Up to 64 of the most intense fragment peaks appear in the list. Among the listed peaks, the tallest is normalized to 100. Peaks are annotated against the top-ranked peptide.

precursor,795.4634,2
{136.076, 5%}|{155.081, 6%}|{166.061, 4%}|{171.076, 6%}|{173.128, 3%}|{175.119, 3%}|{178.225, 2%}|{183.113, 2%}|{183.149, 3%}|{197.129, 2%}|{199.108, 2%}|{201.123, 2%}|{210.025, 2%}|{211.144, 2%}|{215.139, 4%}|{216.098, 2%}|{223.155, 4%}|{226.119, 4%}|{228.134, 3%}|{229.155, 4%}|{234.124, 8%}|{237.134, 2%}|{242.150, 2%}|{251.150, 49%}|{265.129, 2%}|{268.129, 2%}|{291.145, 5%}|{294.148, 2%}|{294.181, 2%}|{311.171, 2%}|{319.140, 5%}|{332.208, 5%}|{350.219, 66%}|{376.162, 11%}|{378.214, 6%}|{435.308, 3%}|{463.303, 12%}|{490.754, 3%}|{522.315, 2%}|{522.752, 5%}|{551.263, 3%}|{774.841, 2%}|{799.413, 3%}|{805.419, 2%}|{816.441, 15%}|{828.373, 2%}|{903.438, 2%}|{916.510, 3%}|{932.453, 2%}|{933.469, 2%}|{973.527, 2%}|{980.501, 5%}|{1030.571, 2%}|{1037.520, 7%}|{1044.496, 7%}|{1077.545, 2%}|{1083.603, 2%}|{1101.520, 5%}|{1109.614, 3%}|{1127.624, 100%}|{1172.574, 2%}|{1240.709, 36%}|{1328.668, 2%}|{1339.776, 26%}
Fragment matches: 155.08 is internal-PG | 175.12 is y1 | 183.15 is internal-LP-CO | 197.13 is internal-TL-H2O | 199.11 is internal-PT | 211.14 is internal-LP | 215.14 is internal-TL | 223.16 is a2 | 237.13 is internal-HV | 251.15 is b2 | 332.21 is b3-H2O | 350.22 is b3 | 435.31 is a4 | 463.30 is b4 | 799.41 is y7-NH3 | 816.44 is y7 | 1030.57 is y9 | 1109.61 is y10-H2O | 1127.62 is y10 | 1240.71 is y11 | 1339.78 is y12
Suggested sequence: LHVLPTLPGTLC[+57.0215]LR (prob. 0.90)
Modifications: carbamidomethylation on C12; Formula: C72H124N20O18S; Monoisotopic mass: 1588.9123 Da; Mass error: -0.0 ppm; Share of listed intensity explained: 71%; Bonds covered: 6 of 13; Organism: Homo sapiens; Neutral mass: 1588.912 Da; Residues whose order the peaks leave open: L1-H2, T6-L7, P8-L13

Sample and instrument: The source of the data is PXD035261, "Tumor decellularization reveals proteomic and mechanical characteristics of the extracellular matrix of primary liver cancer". In terms of species, the sample is from Homo sapiens. The study characterizes the extracellular matrix of primary liver cancers (hepatocellular carcinoma and cholangiocarcinoma) by decellularizing tumor and adjacent liver tissue and profiling the matrix proteome, alongside mechanical testing. Tumor and adjacent non-tumor matrix scaffolds from patients were analyzed by label-free proteomics, some with repeat injections. Cleavage enzyme: trypsin. Spectra were acquired by HCD fragmentation; the instrument was Orbitrap Fusion Lumos.